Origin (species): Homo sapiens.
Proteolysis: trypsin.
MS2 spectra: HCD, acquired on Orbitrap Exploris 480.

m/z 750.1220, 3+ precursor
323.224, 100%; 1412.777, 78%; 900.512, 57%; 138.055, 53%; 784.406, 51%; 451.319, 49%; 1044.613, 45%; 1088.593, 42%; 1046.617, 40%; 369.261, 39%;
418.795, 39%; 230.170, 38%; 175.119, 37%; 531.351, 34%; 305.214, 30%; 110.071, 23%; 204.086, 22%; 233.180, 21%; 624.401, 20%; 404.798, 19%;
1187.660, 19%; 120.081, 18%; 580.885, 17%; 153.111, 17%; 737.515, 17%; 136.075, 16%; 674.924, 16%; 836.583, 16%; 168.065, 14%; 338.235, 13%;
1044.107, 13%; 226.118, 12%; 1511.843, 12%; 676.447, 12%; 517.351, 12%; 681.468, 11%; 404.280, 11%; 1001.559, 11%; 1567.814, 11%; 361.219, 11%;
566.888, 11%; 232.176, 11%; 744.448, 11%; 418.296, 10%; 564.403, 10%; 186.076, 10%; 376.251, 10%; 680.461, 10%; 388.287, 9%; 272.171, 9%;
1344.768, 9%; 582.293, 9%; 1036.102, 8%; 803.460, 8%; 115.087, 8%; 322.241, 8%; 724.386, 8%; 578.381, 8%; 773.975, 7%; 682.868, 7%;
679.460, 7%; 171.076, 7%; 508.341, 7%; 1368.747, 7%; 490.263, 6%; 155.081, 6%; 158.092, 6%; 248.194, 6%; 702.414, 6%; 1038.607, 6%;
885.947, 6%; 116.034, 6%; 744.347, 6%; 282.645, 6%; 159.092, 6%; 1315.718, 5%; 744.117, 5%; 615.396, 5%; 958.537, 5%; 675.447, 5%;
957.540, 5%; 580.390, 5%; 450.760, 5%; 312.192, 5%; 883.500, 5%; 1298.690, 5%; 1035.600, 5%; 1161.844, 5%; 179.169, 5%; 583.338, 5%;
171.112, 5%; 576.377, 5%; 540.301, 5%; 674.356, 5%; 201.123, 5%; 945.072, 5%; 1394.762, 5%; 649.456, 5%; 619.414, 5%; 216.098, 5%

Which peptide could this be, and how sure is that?
1. [+304.2071]-K[+304.2071]VPQVSTPTLVEVSR (0.99)

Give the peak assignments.
1412.777: y13
900.512: y8
1088.593: y10
369.261: b1²⁺
418.795: b2²⁺
175.119: y1
531.351: b4²⁺
305.214: intact tag
624.401: b6²⁺
1187.660: y11
580.885: b5²⁺
737.515: b1
674.924: b7²⁺
836.583: b2
1511.843: y14
1001.559: y9
361.219: y3
744.448: prec-NH3³⁺
803.460: y7
773.975: b9²⁺
490.263: y4
158.092: y1-NH3
702.414: y6
1315.718: y12
744.117: prec-H2O³⁺
615.396: b6-H2O²⁺
450.760: y8²⁺
312.192: internal-PTL
1298.690: y12-NH3
540.301: internal-PTLVE
1394.762: y13-H2O

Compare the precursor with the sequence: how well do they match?
The mass error is -0.3 ppm, as the calculated m/z is 750.1222.

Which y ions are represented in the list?
y1, y3, y4, y6, y7, y8, y9, y10, y11, y12, y13 and y14.

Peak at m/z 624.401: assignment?
It is b6²⁺ at m/z 624.401: the first 6 residues (KVPQVS), charge 2+.

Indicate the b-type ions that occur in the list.
b1, b2, b4, b5, b6, b7 and b9.